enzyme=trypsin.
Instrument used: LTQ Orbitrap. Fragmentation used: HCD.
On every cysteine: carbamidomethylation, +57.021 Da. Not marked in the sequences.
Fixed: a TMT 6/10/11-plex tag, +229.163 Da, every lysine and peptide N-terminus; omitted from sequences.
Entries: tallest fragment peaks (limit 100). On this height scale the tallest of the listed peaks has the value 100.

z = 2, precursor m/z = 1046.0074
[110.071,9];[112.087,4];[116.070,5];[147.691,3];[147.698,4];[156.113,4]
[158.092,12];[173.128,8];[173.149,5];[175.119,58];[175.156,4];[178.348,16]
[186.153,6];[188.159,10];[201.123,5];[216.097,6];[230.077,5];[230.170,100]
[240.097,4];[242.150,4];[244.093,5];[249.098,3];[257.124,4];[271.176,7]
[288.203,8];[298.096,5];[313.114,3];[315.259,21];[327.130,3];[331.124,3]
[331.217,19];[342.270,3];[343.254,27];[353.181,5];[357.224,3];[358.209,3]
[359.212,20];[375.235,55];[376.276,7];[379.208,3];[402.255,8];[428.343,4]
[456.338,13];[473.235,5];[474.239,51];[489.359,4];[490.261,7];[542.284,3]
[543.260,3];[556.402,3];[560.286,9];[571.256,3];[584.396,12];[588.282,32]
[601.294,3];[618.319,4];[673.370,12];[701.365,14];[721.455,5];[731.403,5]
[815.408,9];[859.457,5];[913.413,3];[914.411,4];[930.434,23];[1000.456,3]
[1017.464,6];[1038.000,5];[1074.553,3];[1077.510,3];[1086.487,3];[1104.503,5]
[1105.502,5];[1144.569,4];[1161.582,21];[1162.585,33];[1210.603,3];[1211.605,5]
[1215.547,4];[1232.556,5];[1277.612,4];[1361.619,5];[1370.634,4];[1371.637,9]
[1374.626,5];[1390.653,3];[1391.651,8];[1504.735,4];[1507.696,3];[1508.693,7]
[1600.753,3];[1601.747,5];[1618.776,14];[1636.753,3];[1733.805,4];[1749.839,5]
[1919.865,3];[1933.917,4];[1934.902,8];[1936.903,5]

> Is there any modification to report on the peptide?
No modifications to list.

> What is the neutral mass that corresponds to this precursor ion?
Applying (m/z − 1.00728) × 2 yields 2090.000 Da.

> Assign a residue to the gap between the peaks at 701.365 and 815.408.
They sit 114.043 apart, and that matches asparagine (N) (residue mass 114.043).

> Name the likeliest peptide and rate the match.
{"EDNLNDSSQQLQDSLR": "99%"}

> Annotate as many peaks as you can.
175.12 → y(1)
288.20 → y(2)
375.24 → y(3)
490.26 → y(4)
618.32 → y(5)
731.40 → y(6)
859.46 → y(7)
1074.55 → y(9)
1161.58 → y(10)
1390.65 → y(12)
359.21 → b(1)
474.24 → b(2)
588.28 → b(3)
701.37 → b(4)
815.41 → b(5)
930.43 → b(6)
1017.46 → b(7)
1104.50 → b(8)
1232.56 → b(9)
1601.75 → b(12)
158.09 → y(1)-NH3
271.18 → y(2)-NH3
357.22 → y(3)-H2O
358.21 → y(3)-NH3
473.24 → y(4)-NH3
601.29 → y(5)-NH3
1600.75 → y(14)-NH3
571.26 → b(3)-NH3
913.41 → b(6)-NH3
1086.49 → b(8)-H2O
331.22 → a(1)
560.29 → a(3)
673.37 → a(4)
173.13 → int. SL-CO
201.12 → int. SL
216.10 → int. SQ
230.08 → int. DN
242.15 → int. QL
244.09 → int. QD
257.12 → int. QQ
313.11 → int. QDS-H2O
331.12 → int. QDS
112.09 → Imm-R-NH3
230.17 → intact tag
1105.50 → b(8) M+1

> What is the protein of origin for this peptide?
ELKS/Rab6-interacting/CAST family member 1 (ERC1, Q8IUD2, Homo sapiens), residues 818 to 833.

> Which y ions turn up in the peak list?
y1, y2, y3, y4, y5, y6, y7, y9, y10 and y12.

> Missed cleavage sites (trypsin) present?
There are none.

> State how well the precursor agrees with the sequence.
-3.7 ppm, based on a calculated m/z of 1046.0112.